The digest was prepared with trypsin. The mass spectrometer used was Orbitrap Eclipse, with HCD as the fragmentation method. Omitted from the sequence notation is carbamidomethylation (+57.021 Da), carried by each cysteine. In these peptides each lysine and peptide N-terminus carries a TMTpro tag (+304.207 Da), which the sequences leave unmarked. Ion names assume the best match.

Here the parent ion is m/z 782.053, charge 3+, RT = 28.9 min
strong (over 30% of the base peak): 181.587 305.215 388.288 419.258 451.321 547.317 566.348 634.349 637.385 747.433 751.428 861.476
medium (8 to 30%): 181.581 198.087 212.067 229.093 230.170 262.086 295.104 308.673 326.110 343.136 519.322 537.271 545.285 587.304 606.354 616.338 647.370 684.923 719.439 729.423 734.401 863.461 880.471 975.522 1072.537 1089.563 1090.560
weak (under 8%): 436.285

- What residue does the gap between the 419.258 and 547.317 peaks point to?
  The difference is 128.059, which corresponds to glutamine (Q), residue mass 128.059.

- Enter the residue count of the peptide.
  Number of residues: 15.

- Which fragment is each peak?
  451.321 y1
566.348 y2
637.385 y3
751.428 y4
880.471 y5
419.258 b1
547.317 b2
634.349 b3
747.433 b4
861.476 b5
975.522 b6
1089.563 b7
734.401 y4-NH3
616.338 b3-H2O
729.423 b4-H2O
1072.537 b7-NH3
519.322 a2
606.354 a3
719.439 a4
229.093 internal NN
262.086 internal NM(ox)
343.136 internal NNN
305.215 intact tag
1090.560 b7 13C

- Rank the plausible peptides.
  1) NQSINNNM(ox)NNENADK [99%]

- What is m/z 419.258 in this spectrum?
  The peak at m/z 419.258 comes from b1, that is, the first residue (N), charge 1+.